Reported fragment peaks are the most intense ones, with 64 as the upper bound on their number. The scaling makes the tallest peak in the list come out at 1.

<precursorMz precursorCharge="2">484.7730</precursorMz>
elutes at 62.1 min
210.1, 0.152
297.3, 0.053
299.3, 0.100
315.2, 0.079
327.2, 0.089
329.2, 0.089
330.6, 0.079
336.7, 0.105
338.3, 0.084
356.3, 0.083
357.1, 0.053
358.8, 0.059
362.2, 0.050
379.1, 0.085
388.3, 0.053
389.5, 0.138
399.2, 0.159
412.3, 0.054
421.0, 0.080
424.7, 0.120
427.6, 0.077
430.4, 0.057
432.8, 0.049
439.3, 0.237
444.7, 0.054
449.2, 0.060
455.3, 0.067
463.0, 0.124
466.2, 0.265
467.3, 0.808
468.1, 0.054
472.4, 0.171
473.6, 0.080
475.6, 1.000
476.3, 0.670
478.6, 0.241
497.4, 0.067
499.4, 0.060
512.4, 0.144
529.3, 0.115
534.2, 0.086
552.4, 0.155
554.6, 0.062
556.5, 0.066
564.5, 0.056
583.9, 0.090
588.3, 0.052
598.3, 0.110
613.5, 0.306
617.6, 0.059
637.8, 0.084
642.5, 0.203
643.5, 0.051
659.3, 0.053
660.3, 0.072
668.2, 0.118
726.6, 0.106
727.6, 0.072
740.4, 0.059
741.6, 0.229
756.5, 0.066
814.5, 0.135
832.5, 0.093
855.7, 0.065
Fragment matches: 399.2 -> y3 +DEK[Label:13C(6)15N(2)], 512.4 -> y4 +L, 613.5 -> y5 +T, 726.6 -> y6 +L, 356.3 -> b3 +ELL, 814.5 -> b7, 338.3 -> b3-H2O, 439.3 -> b4-H2O, 552.4 -> b5-H2O, 475.6 -> prec-H2O++
What it could be:
1. ELLTLDEK[Label:13C(6)15N(2)] - 99%
Molecular formula: C36[13C]6H73N7[15N]2O16 | Precursor error: -0.3 ppm | Explained intensity: 28% | Source protein: Small ribosomal subunit protein uS4 (Rps9, Q6ZWN5) | Protein positions: 59-66 | Species: Mus musculus

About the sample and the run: Species: Mus musculus. Cleaved with trypsin. Acquisition details: instrument Orbitrap Fusion, fragmentation CID. Low-resolution MS/MS; allow 0.5 m/z on fragment masses.